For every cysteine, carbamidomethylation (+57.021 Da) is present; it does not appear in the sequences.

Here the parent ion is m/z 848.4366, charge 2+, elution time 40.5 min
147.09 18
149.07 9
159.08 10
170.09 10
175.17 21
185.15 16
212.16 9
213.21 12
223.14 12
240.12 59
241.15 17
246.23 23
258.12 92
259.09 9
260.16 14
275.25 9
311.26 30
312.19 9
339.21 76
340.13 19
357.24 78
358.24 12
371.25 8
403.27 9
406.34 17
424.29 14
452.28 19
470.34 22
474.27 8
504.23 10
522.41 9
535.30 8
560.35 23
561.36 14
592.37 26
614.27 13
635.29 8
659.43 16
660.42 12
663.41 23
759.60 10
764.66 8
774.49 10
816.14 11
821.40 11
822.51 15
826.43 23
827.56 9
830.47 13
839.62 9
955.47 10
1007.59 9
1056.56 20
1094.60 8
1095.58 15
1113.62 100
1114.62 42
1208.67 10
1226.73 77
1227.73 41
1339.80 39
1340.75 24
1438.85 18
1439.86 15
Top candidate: EQVILGTEYAGEMKK (prob. 99%)
Modifications: none
Precursor error: +2.2 ppm
Share of listed intensity explained: 66%
Protein's organism: Trypanosoma brucei
Residues the ladder does not order: E1-Q2
Interpreted peaks: {"1113.62": "y10", "258.12": "b2", "357.24": "b3", "1226.73": "y11", "339.21": "b3-H2O", "240.12": "b2-H2O", "1114.62": "y10 isotope", "1227.73": "y11 isotope", "1339.80": "y12", "592.37": "y5", "1340.75": "y12 isotope", "826.43": "y7", "663.41": "y6", "470.34": "b4", "1056.56": "y9", "452.28": "b4-H2O", "1438.85": "y13", "147.09": "y1", "406.34": "y3", "1095.58": "y10-H2O", "1439.86": "y13 isotope", "358.24": "b3 isotope", "955.47": "y8", "1208.67": "y11-H2O", "275.25": "y2", "827.56": "y7 isotope", "839.62": "parent-H2O^2+", "535.30": "y4"}

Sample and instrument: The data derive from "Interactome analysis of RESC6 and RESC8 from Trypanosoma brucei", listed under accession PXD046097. Sample from Trypanosoma brucei. Recorded for this sample: strain: procyclic form 29-13; material: mitochondrial extract; extract: streptavidin pulldown of biotinylated proteins; genotype: parental (no TurboID). The digest was prepared with trypsin. Spectra were recorded on Orbitrap Fusion Lumos using HCD fragmentation. The fragment scans are low resolution (about ±0.5 m/z).